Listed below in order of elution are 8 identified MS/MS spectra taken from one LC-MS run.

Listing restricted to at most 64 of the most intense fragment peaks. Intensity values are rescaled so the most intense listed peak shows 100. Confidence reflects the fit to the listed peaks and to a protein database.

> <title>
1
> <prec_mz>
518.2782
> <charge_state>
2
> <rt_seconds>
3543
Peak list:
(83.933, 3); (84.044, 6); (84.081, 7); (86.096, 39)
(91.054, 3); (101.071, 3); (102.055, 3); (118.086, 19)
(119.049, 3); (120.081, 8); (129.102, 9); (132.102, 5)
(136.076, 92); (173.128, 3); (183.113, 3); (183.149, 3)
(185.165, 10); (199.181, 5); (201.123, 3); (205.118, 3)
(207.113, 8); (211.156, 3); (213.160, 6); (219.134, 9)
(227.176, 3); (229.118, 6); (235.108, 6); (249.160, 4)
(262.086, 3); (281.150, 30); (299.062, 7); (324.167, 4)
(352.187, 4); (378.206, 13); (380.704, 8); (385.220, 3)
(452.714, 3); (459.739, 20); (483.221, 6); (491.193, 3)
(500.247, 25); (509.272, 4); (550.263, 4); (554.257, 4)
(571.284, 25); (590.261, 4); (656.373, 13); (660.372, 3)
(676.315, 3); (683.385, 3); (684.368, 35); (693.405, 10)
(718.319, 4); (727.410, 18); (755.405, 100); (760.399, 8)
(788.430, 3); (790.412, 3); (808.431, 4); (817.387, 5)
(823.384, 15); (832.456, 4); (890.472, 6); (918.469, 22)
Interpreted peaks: 84.044 [E-H2O immonium]; 86.096 [L/I immonium]; 102.055 [E immonium]; 118.086 [y(1)]; 136.076 [Y immonium]; 201.123 [int(VE-CO)]; 207.113 [int(AY-CO)]; 229.118 [int(VE)]; 235.108 [int(AY)]; 281.150 [y(2)]; 352.187 [y(3)]; 378.206 [b(7)(2+)]; 385.220 [b(3)]; 459.739 [b(8)(2+)]; 483.221 [b(4)-NH3]; 500.247 [b(4)]; 509.272 [p-H2O(2+)]; 554.257 [b(5)-NH3]; 571.284 [b(5)]; 656.373 [a(6)]; 684.368 [b(6)]; 727.410 [a(7)]; 755.405 [b(7)]; 890.472 [a(8)]; 918.469 [b(8)]
Possible peptides:
  RVEDAIAYV, near certain
Formula: C46H74N12O15; From protein: DNA polymerase epsilon catalytic subunit A (POLE, Q07864); Order not shown by the fragments: R1-E3
Likely co-fragmented peptide: NM(+15.99)TQVQVSL (2+, m/z 518.26): 132.102 [y(1)]; 219.134 [y(2)]; 262.086 [b(2)]; 491.193 [b(4)]; 590.261 [b(5)]; 718.319 [b(6)]; 817.387 [b(7)]

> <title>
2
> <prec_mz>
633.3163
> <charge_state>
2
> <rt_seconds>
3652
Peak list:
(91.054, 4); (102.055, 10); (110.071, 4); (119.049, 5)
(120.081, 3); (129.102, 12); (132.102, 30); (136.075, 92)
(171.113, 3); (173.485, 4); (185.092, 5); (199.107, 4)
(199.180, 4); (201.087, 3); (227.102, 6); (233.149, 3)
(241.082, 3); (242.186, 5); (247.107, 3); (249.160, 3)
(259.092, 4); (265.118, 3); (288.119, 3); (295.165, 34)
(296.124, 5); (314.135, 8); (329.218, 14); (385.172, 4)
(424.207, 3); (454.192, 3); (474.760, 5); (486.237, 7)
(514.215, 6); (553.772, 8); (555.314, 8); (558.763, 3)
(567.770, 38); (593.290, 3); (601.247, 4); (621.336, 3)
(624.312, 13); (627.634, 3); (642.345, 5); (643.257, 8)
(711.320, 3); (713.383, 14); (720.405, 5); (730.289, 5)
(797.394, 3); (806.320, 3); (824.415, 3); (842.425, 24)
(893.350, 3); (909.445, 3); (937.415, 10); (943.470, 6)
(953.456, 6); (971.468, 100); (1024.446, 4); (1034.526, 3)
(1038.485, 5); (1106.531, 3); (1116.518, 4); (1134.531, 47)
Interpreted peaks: 102.055 [E immonium]; 132.102 [y(1)]; 136.075 [Y immonium]; 185.092 [int(SP)]; 199.107 [int(PE-CO)]; 201.087 [int(AE)]; 227.102 [int(PE)]; 241.082 [int(EE-H2O)]; 242.186 [b(2)]; 259.092 [int(EE)]; 288.119 [int(ESA)]; 295.165 [y(2)]; 296.124 [int(SPE-H2O)]; 314.135 [int(SPE)]; 329.218 [b(3)]; 385.172 [int(PESA)]; 424.207 [y(3)]; 486.237 [b(9)(2+)]; 514.215 [int(PESAE)]; 555.314 [b(5)]; 558.763 [b(10)-H2O(2+)]; 567.770 [b(10)(2+)]; 624.312 [p-H2O(2+)]; 642.345 [b(6)]; 643.257 [int(PESAEE)]; 711.320 [y(6)]; 713.383 [b(7)]; 824.415 [b(8)-H2O]; 842.425 [b(8)]; 937.415 [y(8)]; 943.470 [a(9)]; 953.456 [b(9)-H2O]; 971.468 [b(9)]; 1024.446 [y(9)]; 1106.531 [a(10)]; 1116.518 [b(10)-H2O]; 1134.531 [b(10)]
Possible peptides:
  KLSPESAEEYI, near certain
Formula: C56H88N12O21; From protein: Pre-mRNA-splicing factor SYF1 (XAB2, Q9HCS7); Order not shown by the fragments: K1-L2, P4-E5

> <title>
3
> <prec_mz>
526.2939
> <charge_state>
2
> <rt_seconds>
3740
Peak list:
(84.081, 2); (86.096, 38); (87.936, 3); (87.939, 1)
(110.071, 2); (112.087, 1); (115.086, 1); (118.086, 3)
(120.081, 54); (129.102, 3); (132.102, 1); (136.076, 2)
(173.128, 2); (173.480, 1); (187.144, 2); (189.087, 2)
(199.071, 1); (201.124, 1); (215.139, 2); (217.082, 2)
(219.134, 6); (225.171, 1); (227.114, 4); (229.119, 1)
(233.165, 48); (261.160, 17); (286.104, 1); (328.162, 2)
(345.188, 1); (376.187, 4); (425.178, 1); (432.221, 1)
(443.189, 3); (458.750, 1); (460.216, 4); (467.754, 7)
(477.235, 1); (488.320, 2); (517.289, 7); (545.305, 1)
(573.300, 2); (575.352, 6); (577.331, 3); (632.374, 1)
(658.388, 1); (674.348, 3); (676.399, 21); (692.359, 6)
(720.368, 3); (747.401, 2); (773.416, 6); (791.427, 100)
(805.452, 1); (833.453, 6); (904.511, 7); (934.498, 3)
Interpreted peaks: 86.096 [L/I immonium]; 112.087 [R-NH3 immonium]; 118.086 [y(1)]; 120.081 [F immonium]; 187.144 [int(IT-CO)]; 189.087 [int(TS)]; 199.071 [int(DT-H2O)]; 201.124 [y(2)-H2O]; 215.139 [int(IT)]; 217.082 [int(DT)]; 219.134 [y(2)]; 229.119 [int(ID)]; 233.165 [a(2)]; 261.160 [b(2)]; 345.188 [int(TSR)]; 376.187 [b(3)]; 458.750 [b(8)-H2O(2+)]; 460.216 [int(DTSR)]; 467.754 [b(8)(2+)]; 477.235 [b(4)]; 488.320 [y(4)]; 517.289 [p-H2O(2+)]; 575.352 [y(5)]; 658.388 [y(6)-H2O]; 676.399 [y(6)]; 720.368 [b(6)]; 773.416 [y(7)-H2O]; 791.427 [y(7)]; 805.452 [a(7)]; 833.453 [b(7)]; 904.511 [y(8)]; 934.498 [b(8)]
Possible peptides:
  FIDTSRITV, near certain
Formula: C47H78N12O15; From protein: Probable RNA-binding protein 19 (RBM19, Q9Y4C8); Order not shown by the fragments: none

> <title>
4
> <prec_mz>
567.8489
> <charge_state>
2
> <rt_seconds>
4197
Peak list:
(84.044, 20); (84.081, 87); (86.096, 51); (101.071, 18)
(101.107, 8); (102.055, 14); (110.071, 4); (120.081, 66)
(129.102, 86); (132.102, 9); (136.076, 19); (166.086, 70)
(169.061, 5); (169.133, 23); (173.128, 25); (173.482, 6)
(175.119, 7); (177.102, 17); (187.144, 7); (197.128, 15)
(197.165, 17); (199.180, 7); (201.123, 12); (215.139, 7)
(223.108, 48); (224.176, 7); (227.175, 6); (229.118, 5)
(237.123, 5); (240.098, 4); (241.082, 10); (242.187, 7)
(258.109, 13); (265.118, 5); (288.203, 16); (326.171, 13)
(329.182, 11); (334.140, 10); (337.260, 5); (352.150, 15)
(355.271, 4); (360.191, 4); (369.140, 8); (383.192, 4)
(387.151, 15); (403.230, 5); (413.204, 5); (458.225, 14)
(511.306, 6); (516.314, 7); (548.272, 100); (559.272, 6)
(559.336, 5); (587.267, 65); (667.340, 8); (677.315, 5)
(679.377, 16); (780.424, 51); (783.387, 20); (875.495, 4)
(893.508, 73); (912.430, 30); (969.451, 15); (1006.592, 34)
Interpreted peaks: 84.081 [K-NH3 immonium]; 86.096 [L/I immonium]; 101.107 [a(1)]; 132.102 [y(1)]; 136.076 [Y immonium]; 224.176 [b(2)-H2O]; 242.187 [b(2)]; 288.203 [y(2)]; 337.260 [b(3)-H2O]; 355.271 [b(3)]; 403.230 [y(3)]; 516.314 [y(4)]; 559.336 [p-NH3(2+)]; 679.377 [y(5)]; 780.424 [y(6)]; 875.495 [y(7)-H2O]; 893.508 [y(7)]; 1006.592 [y(8)]
Possible peptides:
  KLLTYLDRL, near certain
Formula: C53H91N13O14; From protein: NBAS subunit of NRZ tethering complex (NBAS, A2RRP1); Order not shown by the fragments: none
Likely co-fragmented peptide: SLQEEPVEGF (2+, m/z 567.77): 166.086 [y(1)]; 201.123 [b(2)]; 223.108 [y(2)]; 329.182 [b(3)]; 352.150 [y(3)]; 458.225 [b(4)]; 548.272 [y(5)]; 587.267 [b(5)]; 677.315 [y(6)]; 783.387 [b(7)]; 912.430 [b(8)]; 969.451 [b(9)]

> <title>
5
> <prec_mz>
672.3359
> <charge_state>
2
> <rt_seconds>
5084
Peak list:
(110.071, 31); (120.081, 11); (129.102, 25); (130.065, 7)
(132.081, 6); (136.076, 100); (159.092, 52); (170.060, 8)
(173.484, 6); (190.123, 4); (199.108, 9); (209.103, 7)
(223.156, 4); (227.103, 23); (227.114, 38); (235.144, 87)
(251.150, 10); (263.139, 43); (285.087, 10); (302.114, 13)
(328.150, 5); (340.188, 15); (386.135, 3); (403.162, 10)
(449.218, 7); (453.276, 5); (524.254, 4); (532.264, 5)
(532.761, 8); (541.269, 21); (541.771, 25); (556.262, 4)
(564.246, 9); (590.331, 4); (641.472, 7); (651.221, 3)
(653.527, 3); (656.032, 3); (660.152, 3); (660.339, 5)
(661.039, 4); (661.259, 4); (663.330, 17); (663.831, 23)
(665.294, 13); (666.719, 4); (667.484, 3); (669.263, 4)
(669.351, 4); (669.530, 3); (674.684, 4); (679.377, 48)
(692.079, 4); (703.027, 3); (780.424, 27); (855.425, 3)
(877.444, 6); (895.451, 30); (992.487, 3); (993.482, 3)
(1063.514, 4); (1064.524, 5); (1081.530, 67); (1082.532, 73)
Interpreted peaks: 110.071 [H immonium]; 136.076 [Y immonium]; 159.092 [W immonium]; 199.108 [int(TP)]; 209.103 [y(2)-H2O]; 223.156 [int(LH-CO)]; 227.103 [int(PE)]; 227.114 [y(2)]; 235.144 [a(2)]; 251.150 [int(LH)]; 263.139 [b(2)]; 302.114 [int(WD)]; 328.150 [int(TPE)]; 340.188 [int(PEI)]; 403.162 [int(WDT)]; 449.218 [b(3)]; 532.264 [y(9)-H2O(2+)]; 541.269 [y(9)(2+)]; 541.771 [y(9)(2+)+i]; 564.246 [b(4)]; 590.331 [int(PEILH)]; 663.330 [p-H2O(2+)]; 663.831 [p-H2O(2+)+i]; 665.294 [b(5)]; 679.377 [y(6)]; 780.424 [y(7)]; 877.444 [y(8)-H2O]; 895.451 [y(8)]; 1063.514 [y(9)-H2O]; 1064.524 [y(9)-H2O+i]; 1081.530 [y(9)]; 1082.532 [y(9)+i]
Possible peptides:
  YVWDTPEILHA, near certain
Formula: C64H90N14O18; From protein: Nebulin (NEB, P20929); Order not shown by the fragments: Y1-V2, P6-L9, H10-A11

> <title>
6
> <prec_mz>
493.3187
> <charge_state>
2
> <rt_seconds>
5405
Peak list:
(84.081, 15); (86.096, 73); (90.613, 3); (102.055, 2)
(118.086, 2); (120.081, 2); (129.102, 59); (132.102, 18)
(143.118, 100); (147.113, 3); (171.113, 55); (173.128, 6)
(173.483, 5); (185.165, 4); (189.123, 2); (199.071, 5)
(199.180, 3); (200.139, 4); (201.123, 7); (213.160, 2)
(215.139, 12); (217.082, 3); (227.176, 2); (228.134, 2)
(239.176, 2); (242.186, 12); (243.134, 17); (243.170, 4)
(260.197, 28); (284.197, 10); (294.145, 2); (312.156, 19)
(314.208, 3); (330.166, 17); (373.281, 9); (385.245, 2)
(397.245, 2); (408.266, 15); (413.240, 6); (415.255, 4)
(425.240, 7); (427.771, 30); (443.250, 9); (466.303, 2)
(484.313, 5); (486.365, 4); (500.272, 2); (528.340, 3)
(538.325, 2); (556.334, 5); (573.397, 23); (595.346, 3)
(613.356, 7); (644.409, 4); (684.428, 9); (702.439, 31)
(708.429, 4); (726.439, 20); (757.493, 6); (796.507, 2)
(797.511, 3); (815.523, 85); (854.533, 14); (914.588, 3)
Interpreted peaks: 84.081 [K-NH3 immonium]; 86.096 [L/I immonium]; 102.055 [E immonium]; 132.102 [y(1)]; 143.118 [a(2)]; 171.113 [b(2)]; 173.128 [int(SL-CO)]; 185.165 [int(VL-CO)]; 199.071 [int(ES-H2O)]; 199.180 [int(LL-CO)]; 201.123 [int(SL)]; 213.160 [int(VL)]; 215.139 [int(LE-CO)]; 217.082 [int(ES)]; 227.176 [int(LL)]; 242.186 [y(2)-H2O]; 243.134 [int(LE)]; 243.170 [y(2)-NH3]; 260.197 [y(2)]; 284.197 [b(3)]; 312.156 [int(LES-H2O)]; 314.208 [int(SLL)]; 330.166 [int(LES)]; 373.281 [y(3)]; 385.245 [a(4)]; 408.266 [y(7)(2+)]; 413.240 [b(4)]; 427.771 [b(8)(2+)]; 443.250 [int(LESL)]; 484.313 [p-H2O(2+)]; 486.365 [y(4)]; 500.272 [b(5)]; 573.397 [y(5)]; 595.346 [b(6)-H2O]; 613.356 [b(6)]; 684.428 [y(6)-H2O]; 702.439 [y(6)]; 708.429 [b(7)-H2O]; 726.439 [b(7)]; 797.511 [y(7)-H2O]; 815.523 [y(7)]; 854.533 [b(8)]; 914.588 [y(8)]
Possible peptides:
  AVLESLLKL, near certain
Formula: C46H84N10O13; From protein: Man(5)GlcNAc(2)-PP-dolichol translocation protein RFT1 (RFT1, Q96AA3); Order not shown by the fragments: none

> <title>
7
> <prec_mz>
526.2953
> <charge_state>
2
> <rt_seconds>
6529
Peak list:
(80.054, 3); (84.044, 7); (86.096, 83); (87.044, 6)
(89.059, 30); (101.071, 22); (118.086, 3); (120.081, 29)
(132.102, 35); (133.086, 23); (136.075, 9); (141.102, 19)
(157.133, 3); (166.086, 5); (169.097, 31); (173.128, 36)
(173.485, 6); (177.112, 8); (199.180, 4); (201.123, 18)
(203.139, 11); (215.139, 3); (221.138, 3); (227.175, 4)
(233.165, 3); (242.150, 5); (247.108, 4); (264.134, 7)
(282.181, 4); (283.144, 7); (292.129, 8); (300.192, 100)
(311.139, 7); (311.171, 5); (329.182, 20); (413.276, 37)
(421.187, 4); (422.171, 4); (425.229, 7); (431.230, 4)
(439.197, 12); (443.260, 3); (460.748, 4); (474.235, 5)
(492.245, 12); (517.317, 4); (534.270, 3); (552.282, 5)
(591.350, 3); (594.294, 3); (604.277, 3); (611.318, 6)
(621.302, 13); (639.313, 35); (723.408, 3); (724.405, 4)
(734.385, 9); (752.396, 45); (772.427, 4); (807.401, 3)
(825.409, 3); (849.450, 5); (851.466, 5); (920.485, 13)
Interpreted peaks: 84.044 [Q-NH3 immonium]; 86.096 [L/I immonium]; 101.071 [Q immonium]; 120.081 [F immonium]; 132.102 [y(1)]; 136.075 [Y immonium]; 141.102 [int(PA-CO)]; 169.097 [int(PA)]; 173.128 [a(2)]; 201.123 [b(2)]; 203.139 [y(2)]; 242.150 [int(LQ)]; 264.134 [int(QY-CO)]; 282.181 [y(3)-H2O]; 283.144 [int(YF-CO)]; 292.129 [int(QY)]; 300.192 [y(3)]; 311.139 [int(YF)]; 311.171 [b(3)-H2O]; 329.182 [b(3)]; 413.276 [y(4)]; 439.197 [int(QYF)]; 474.235 [b(4)-H2O]; 492.245 [b(4)]; 552.282 [int(LQYF)]; 611.318 [a(5)]; 621.302 [b(5)-H2O]; 639.313 [b(5)]; 723.408 [y(6)]; 724.405 [a(6)]; 734.385 [b(6)-H2O]; 752.396 [b(6)]; 849.450 [b(7)]; 851.466 [y(7)]; 920.485 [b(8)]
Possible peptides:
  SLQYFIPAL, near certain
Formula: C52H78N10O13; Order not shown by the fragments: S1-L2

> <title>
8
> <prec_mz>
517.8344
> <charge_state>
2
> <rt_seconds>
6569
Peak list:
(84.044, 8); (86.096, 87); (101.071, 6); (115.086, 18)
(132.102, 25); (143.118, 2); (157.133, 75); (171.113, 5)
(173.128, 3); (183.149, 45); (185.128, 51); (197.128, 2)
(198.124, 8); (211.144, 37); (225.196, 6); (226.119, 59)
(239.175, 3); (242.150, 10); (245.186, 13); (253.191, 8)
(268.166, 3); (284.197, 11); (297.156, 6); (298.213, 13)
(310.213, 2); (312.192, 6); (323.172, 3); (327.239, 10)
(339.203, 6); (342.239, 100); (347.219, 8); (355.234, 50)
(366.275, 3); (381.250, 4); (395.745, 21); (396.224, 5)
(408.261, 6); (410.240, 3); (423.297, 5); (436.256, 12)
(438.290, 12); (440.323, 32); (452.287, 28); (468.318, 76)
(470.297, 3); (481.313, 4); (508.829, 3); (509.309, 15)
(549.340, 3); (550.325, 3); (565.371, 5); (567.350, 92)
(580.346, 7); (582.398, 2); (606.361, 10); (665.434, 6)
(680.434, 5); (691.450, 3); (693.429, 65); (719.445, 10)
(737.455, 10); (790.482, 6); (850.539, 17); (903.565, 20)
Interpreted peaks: 84.044 [Q-NH3 immonium]; 86.096 [L/I immonium]; 101.071 [Q immonium]; 132.102 [y(1)]; 143.118 [int(LG-CO)]; 157.133 [a(2)]; 171.113 [int(LG)]; 183.149 [int(LP-CO)]; 185.128 [b(2)]; 198.124 [int(PQ-CO)]; 211.144 [int(LP)]; 226.119 [int(PQ)]; 245.186 [y(2)]; 268.166 [int(GLP)]; 284.197 [int(ILG)]; 298.213 [b(3)]; 323.172 [int(PQP)]; 327.239 [a(4)]; 339.203 [int(LPQ)]; 342.239 [y(3)]; 355.234 [b(4)]; 381.250 [int(LGLP)]; 396.224 [int(GLPQ)]; 436.256 [int(LPQP)]; 440.323 [a(5)]; 452.287 [y(4)-H2O]; 468.318 [b(5)]; 470.297 [y(4)]; 508.829 [p-H2O(2+)]; 550.325 [y(5)-NH3]; 565.371 [b(6)]; 567.350 [y(5)]; 665.434 [a(7)]; 680.434 [y(6)]; 693.429 [b(7)]; 737.455 [y(7)]; 790.482 [b(8)]; 850.539 [y(8)]; 903.565 [b(9)]
Possible peptides:
  AILGLPQPLL, near certain
Formula: C50H87N11O12; From protein: Exportin-5 (XPO5, Q9HAV4); Order not shown by the fragments: A1-I2

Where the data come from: The biological source of the sample is Homo sapiens. Recorded for this sample: run type: fraction series; strain: SK-N-MC expressing HLA-A*02:01; material: cells; health: Ewing sarcoma; treatment: interferon gamma; dose: 100 IU/mL; time: 24 h; extract: HLA class I peptides (bb7.2 immunoprecipitation); fraction: 9. Proteolytic digestion was not part of the sample preparation. The instrument was Orbitrap Fusion, and the fragmentation method was HCD.